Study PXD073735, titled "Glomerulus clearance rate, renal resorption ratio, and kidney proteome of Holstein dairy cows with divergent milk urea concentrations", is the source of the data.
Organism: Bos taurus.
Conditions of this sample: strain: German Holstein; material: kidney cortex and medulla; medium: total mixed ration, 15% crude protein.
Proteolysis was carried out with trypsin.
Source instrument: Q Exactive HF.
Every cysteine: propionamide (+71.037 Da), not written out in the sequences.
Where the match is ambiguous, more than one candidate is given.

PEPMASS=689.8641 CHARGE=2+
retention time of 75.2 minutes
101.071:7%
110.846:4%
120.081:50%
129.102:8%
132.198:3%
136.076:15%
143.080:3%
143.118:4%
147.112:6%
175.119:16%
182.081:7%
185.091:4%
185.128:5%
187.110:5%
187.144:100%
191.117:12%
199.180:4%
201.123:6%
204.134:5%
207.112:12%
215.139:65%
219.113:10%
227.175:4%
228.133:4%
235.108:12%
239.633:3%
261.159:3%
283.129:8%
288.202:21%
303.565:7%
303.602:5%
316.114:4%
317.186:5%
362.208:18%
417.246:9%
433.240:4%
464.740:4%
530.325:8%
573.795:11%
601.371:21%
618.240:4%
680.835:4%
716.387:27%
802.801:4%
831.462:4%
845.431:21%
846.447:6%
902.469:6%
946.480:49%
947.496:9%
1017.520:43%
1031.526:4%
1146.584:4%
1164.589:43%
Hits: {"TLFATEDALEIR": 0.99}
Modified residues: none
Molecular formula: C61H99N15O21
Monoisotopic mass: 1377.7140 Da
Matched intensity: 75%
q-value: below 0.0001
Protein: Unconventional myosin-Ic (MYO1C, Q27966)
Protein positions: 722-733
Organism: Bos taurus
Neutral mass: 1377.714 Da
Labelled peaks:
101.071:7% [unassigned]
110.846:4% [unassigned]
120.081:50% [imm. F]
129.102:8% [unassigned]
132.198:3% [unassigned]
136.076:15% [unassigned]
143.080:3% [unassigned]
143.118:4% [unassigned]
147.112:6% [unassigned]
175.119:16% [y1+]
182.081:7% [unassigned]
185.091:4% [unassigned]
185.128:5% [internal AL]
187.110:5% [unassigned]
187.144:100% [a2+]
191.117:12% [internal FA-CO]
199.180:4% [unassigned]
201.123:6% [unassigned]
204.134:5% [unassigned]
207.112:12% [unassigned]
215.139:65% [b2+]
219.113:10% [internal FA]
227.175:4% [unassigned]
228.133:4% [unassigned]
235.108:12% [unassigned]
239.633:3% [unassigned]
261.159:3% [internal LF]
283.129:8% [unassigned]
288.202:21% [y2+]
303.565:7% [unassigned]
303.602:5% [unassigned]
316.114:4% [internal EDA]
317.186:5% [unassigned]
362.208:18% [b3+]
417.246:9% [y3+]
433.240:4% [b4+]
464.740:4% [y8-H2O++]
530.325:8% [y4+]
573.795:11% [y10-H2O++]
601.371:21% [y5+]
618.240:4% [unassigned]
680.835:4% [unassigned]
716.387:27% [y6+]
802.801:4% [unassigned]
831.462:4% [unassigned]
845.431:21% [y7+]
846.447:6% [unassigned]
902.469:6% [unassigned]
946.480:49% [y8+]
947.496:9% [unassigned]
1017.520:43% [y9+]
1031.526:4% [unassigned]
1146.584:4% [y10-H2O+]
1164.589:43% [y10+]